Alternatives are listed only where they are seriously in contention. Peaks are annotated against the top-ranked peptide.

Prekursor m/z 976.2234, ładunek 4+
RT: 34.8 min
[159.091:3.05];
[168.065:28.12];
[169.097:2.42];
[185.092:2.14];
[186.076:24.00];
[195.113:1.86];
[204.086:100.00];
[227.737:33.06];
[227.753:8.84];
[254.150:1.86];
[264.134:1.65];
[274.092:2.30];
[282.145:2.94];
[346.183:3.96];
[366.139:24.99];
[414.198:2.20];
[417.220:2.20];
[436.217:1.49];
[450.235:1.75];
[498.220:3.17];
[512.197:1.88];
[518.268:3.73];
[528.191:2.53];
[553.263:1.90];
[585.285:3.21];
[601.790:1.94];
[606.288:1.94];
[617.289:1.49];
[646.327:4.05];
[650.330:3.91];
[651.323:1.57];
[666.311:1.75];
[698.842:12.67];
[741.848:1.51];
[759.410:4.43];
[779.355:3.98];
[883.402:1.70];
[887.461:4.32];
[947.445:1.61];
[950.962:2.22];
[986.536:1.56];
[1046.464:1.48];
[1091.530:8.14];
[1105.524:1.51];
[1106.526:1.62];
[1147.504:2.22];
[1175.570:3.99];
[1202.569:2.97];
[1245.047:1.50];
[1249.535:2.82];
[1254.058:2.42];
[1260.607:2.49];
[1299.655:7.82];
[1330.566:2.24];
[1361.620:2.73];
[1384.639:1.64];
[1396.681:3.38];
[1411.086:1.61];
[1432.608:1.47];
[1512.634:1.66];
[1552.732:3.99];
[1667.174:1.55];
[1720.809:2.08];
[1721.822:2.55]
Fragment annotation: 1091.530: y22^2; 1299.655: y13; 759.410: y8; 887.461: y9; 646.327: y7; 1175.570: y24^2; 1552.732: b15; 346.183: y4; 650.330: y13^2; 518.268: y6; 1721.822: b17 isotope; 950.962: y19^2; 417.220: y5; 1720.809: b17; 606.288: b5; 264.134: a2; 1384.639: b13; 986.536: y10
What it could be:
#1 QYLNSPPSPGVEDPAPAPPSPGVC(cam)TSPSEVQLQTAGGGR - strong, 90%
Modified residues: carbamidomethylation on C24 | Formula: C167H261N47O59S | Theoretical neutral mass: 3900.8588 Da | Precursor error: +1.4 ppm | Bond coverage: 13 of 38 | Stretches of unproven order: Q1-S5, P6-D13, P14-A15, P16-A17, P18-S20, P21-S26, P27-E29, G36-R39
Apparently also in the isolation window: AAEAAASAYYNPGNPHNVYMPTSQPPPPPYYPPEDK (4+), giving 414.198: b5; 585.285: y5; 1105.524: y9; 1202.569: y10; 1396.681: y12

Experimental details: The proteins underwent trypsin digestion. Precursor fragmentation: HCD.